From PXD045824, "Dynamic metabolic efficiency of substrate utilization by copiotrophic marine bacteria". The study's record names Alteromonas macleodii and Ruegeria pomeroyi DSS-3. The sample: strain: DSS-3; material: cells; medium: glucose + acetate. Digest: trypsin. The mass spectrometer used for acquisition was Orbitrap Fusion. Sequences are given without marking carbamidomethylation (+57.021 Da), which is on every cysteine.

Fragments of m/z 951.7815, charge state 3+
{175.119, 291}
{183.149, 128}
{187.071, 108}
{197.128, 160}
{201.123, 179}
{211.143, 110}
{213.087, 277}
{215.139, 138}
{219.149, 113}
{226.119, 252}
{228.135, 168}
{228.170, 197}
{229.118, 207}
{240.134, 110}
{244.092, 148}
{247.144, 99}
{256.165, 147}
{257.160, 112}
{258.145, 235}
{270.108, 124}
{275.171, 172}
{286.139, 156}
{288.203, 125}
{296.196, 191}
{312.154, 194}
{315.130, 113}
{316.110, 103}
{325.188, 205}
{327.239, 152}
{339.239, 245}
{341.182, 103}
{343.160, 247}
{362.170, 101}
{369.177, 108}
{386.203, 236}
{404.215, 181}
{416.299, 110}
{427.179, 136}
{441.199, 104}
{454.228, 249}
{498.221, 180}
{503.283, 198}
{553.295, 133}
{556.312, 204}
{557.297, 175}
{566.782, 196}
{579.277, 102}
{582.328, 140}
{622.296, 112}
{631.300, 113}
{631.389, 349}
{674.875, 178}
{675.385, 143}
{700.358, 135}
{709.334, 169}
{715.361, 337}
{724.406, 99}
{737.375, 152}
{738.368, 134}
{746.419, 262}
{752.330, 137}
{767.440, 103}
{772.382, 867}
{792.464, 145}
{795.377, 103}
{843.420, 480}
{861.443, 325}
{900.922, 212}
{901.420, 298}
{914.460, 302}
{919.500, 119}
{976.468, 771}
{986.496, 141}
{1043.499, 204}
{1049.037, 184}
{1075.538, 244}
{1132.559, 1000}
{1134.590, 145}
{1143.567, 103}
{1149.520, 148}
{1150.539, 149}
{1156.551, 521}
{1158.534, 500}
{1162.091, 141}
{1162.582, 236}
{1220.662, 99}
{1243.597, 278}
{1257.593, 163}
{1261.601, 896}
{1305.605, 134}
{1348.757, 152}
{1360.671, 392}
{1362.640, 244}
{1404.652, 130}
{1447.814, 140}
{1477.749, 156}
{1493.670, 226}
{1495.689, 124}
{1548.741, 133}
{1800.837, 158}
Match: VKVNDGPFEGFDGMVEGVDDDSQKLR
Estimated confidence: very strong
PTMs: none | Theoretical neutral mass: 2852.3287 Da | Precursor error: -2.1 ppm | Matched intensity: 35% | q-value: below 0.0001 | From protein: Transcription termination/antitermination protein NusG (nusG, Q5LMP7) | Position in protein: 129-154 | Order not shown by the fragments: V1-K2, N4-D5, G6-E9, G10-D12, S22-Q23
Fragment assignments:
175.119 y1
211.143 b2-NH3
228.170 b2
270.108 internal DGP
286.139 internal VEG
288.203 y2
327.239 b3
416.299 y3
556.312 b5
566.782 y10++
622.296 y11-H2O++
631.300 y11++
631.389 y5
746.419 y6
861.443 y7
976.468 y8
986.496 b9
1075.538 y9
1132.559 y10
1149.520 y21++
1243.597 y11-H2O
1261.601 y11
1305.605 b12
1360.671 y12
1362.640 b13
1493.670 b14
1548.741 y14
Further peaks fit a co-eluting peptide: LTVGADPLKPQVEVFVDEAAGPDVEQK (3+, m/z 951.16): b2 215.139, y2 275.171, y3 404.215, y4 503.283, b6 557.297, y6 715.361, y7 772.382, y8 843.420, y9 914.460, y10 1043.499, y11 1158.534, y12 1257.593, b14 1447.814